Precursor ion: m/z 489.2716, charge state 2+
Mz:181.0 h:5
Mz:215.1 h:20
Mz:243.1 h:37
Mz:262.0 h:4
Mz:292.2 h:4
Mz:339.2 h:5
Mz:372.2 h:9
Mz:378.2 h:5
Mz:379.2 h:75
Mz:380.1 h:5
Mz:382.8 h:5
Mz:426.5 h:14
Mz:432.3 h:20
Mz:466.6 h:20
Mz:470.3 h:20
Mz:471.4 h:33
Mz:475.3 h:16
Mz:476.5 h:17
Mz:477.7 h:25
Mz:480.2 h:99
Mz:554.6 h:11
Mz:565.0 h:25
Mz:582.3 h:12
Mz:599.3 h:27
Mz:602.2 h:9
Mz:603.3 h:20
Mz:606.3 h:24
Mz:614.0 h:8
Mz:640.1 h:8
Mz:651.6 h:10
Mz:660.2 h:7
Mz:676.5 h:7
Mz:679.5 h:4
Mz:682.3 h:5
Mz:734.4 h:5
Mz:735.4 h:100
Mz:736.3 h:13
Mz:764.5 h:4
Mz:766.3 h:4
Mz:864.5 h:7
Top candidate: LEENLPTR(+6)
Certainty: 99%
Modifications: a heavy SILAC label on R8; Explained intensity: 60%; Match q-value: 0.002; From protein: C2 domain-containing protein 5 (C2CD5, Q86YS7); Location: 454-461; Species: Homo sapiens; Stretches of unproven order: N4-L5, P6-T7
Ion assignments:
  181.0 y1
  215.1 a2
  243.1 b2
  372.2 b3
  379.2 y3
  380.1 y3 isotope
  475.3 y4-NH3
  480.2 prec-H2O++
  582.3 b5-NH3
  599.3 b5
  606.3 y5
  735.4 y6
  736.3 y6 isotope
  864.5 y7

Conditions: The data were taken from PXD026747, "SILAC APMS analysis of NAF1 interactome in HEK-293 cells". The sample was obtained from Homo sapiens. Affinity purification of GFP-tagged H/ACA RNP proteins (NAF1, NHP2, GAR1) from inducible HEK293 cells with SILAC labelling against control cells without the tagged protein. The aim is to map the interactome and the assembly intermediates of box H/ACA RNPs. Conditions of this sample: strain: Flp-In T-REx 293; material: cells; time: 3 h induction. Protein cleavage by trypsin. The spectra were recorded on LTQ Orbitrap Elite. Fragments were measured at unit resolution, so match them within 0.5 m/z.